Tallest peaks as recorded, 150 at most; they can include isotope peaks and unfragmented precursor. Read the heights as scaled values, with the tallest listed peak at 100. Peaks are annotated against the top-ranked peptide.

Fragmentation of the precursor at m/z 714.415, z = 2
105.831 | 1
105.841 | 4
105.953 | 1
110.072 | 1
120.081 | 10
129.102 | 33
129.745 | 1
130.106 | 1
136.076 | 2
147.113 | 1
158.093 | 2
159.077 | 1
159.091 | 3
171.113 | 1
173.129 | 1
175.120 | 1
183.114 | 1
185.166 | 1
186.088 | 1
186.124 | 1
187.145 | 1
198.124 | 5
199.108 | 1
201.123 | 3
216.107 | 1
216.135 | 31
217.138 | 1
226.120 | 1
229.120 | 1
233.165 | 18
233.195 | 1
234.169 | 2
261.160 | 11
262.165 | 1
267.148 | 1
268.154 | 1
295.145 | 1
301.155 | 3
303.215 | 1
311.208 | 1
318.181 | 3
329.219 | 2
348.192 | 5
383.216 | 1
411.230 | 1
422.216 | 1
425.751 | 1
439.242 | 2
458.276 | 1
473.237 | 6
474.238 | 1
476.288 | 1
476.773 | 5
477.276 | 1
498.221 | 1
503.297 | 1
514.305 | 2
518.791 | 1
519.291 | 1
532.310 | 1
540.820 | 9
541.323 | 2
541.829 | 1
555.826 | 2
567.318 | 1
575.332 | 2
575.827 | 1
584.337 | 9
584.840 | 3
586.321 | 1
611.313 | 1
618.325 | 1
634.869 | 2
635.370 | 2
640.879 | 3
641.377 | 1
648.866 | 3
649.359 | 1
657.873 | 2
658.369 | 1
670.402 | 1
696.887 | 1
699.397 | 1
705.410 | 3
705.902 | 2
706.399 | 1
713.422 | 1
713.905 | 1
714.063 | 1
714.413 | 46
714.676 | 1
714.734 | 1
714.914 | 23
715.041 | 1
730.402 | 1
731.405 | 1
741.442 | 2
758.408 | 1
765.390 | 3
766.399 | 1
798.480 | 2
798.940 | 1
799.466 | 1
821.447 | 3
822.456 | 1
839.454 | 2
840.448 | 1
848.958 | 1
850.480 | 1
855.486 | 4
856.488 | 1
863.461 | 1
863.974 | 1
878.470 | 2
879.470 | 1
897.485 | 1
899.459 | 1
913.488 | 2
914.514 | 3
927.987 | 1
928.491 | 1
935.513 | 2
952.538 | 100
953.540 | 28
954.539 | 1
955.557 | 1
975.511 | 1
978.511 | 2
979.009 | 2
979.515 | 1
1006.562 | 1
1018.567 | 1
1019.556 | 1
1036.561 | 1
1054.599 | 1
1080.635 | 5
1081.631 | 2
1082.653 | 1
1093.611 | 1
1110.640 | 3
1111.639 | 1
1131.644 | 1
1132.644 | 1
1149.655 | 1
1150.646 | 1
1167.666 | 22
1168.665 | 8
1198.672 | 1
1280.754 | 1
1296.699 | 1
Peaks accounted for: 318.18 = y2 +WL, 514.31 = y4 +PV, 670.40 = y5 +R, 741.44 = y6 +A, 855.49 = y7 +N, 952.54 = y8 +P, 476.77 = y8++, 1080.64 = y9 +K, 540.82 = y9++, 1167.67 = y10 +S, 584.34 = y10++, 1280.75 = y11 +L, 640.88 = y11++, 261.16 = b2 +FL, 348.19 = b3 +S, 476.29 = b4 +K, 914.51 = b8, 1110.64 = b10 +PV, 555.83 = b10++, 648.87 = b11++ +W, 935.51 = y8-NH3, 532.31 = y9-NH3++, 1149.66 = y10-H2O, 1150.65 = y10-NH3, 575.33 = y10-H2O++, 458.28 = b4-H2O, 1093.61 = b10-NH3, 233.17 = a2, 1082.65 = a10, 705.41 = precursor-H2O++, 705.90 = precursor-NH3++, 714.41 = precursor++, 158.09 = internal NA-CO, 173.13 = internal LS-CO, 183.11 = internal LS-H2O, 186.09 = internal NA, 198.12 = internal SK-H2O, 201.12 = internal LS, 216.14 = internal SK, 311.21 = internal LSK-H2O, 329.22 = internal LSK, 439.24 = internal PNAR, 120.08 = imm F, 159.09 = imm W, 217.14 = internal SK isotope, 234.17 = a2 isotope, 262.17 = b2 isotope, 477.28 = y8++ isotope, 541.32 = y9++ isotope, 541.83 = y9++ 2nd isotope, 584.84 = y10++ isotope, 641.38 = y11++ isotope, 706.40 = precursor-NH3++ isotope, 714.91 = precursor++ isotope, 856.49 = y7 isotope, 953.54 = y8 isotope, 954.54 = y8 2nd isotope, 1081.63 = y9 isotope, 1111.64 = b10 isotope, 1168.67 = y10 isotope
Best match: FLSKPNARPVWL
Assignment confidence: 99%
Mods: none
Explained intensity: 75%
Bonds covered: 10 of 11
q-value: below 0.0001
Protein: UPF0033 domain-containing protein (MMP1634, Q6LWS2)
Location: 275-286
Organism: Methanococcus maripaludis
Observed mass: 1426.815 Da

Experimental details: The study's record names Nitratidesulfovibrio vulgaris str. Hildenborough and Methanococcus maripaludis S2. Sample details: treatment: monoculture; material: whole cells; medium: CCMA medium, anaerobic, 37 °C; time: stationary phase. Digestion enzyme: trypsin. The spectra come from Orbitrap Exploris 480, and fragmentation was by HCD.